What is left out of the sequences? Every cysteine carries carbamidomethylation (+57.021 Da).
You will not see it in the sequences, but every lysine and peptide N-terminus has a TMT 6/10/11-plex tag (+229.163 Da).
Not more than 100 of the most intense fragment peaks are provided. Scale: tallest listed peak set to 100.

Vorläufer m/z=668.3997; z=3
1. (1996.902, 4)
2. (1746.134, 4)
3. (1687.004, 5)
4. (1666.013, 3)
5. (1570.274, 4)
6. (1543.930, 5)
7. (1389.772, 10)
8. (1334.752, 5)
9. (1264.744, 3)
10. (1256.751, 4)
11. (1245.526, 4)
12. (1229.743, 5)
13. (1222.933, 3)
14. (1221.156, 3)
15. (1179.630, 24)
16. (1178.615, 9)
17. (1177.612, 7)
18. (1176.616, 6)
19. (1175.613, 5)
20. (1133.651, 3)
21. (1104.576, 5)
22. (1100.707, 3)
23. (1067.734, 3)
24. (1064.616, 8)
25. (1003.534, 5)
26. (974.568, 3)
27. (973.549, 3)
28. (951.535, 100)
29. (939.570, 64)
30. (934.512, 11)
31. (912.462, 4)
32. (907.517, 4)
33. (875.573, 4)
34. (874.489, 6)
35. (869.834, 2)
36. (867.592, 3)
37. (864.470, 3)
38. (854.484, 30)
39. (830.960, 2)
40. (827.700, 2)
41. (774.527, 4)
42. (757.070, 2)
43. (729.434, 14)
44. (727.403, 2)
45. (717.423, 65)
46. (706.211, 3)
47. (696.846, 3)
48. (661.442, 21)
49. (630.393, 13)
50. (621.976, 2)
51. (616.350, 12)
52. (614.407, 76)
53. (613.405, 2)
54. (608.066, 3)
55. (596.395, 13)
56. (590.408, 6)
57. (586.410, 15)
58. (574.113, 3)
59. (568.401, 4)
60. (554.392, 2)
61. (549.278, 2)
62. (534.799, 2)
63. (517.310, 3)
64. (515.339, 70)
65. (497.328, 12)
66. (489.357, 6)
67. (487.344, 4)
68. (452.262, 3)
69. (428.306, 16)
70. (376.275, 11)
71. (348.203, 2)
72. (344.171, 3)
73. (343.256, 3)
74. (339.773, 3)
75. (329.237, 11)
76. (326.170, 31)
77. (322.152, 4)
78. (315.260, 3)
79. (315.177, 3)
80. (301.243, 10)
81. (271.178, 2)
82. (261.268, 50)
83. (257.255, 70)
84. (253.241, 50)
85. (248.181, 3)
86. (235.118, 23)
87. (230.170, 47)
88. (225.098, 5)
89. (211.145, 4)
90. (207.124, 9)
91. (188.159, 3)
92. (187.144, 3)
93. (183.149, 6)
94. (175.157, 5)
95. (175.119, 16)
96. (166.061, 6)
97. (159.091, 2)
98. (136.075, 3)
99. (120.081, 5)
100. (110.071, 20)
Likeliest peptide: VVSVPLDIPHSLQTLR, probability 99%
Modified residues: only the fixed ones; Molecular formula: C88[13C]4H156N23[15N]O25; Calculated mass: 2002.1778 Da; Error: -0.3 ppm
Peak annotations: 110.071: immonium H, 175.119: y(1), 183.149: internal PL-CO, 207.124: internal PH-CO, 211.145: internal PL, 225.098: internal HS, 230.170: tag ion, 235.118: internal PH, 271.178: y(2)-NH3, 301.243: a(1), 322.152: internal PHS, 326.170: internal PLD, 329.237: b(1), 348.203: internal IPH, 428.306: b(2), 487.344: a(3), 497.328: b(3)-H2O, 515.339: b(3), 517.310: y(4), 586.410: a(4), 596.395: b(4)-H2O, 614.407: b(4), 630.393: y(5), 717.423: y(6), 854.484: y(7), 934.512: y(8)-NH3, 939.570: b(7), 951.535: y(8), 1064.616: y(9), 1389.772: y(12)

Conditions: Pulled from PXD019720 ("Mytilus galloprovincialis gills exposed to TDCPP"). In terms of species, the sample is from Mytilus galloprovincialis. Conditions of this sample: run type: fraction series; material: gills; mixed conditions: control, solvent control (acetone) and TDCPP 10 µg/L at 7 and 28 days; extract: high pH reversed-phase peptide fraction; fraction: fraction 7. Proteins were cut into peptides with trypsin. The instrument used was LTQ Orbitrap Elite.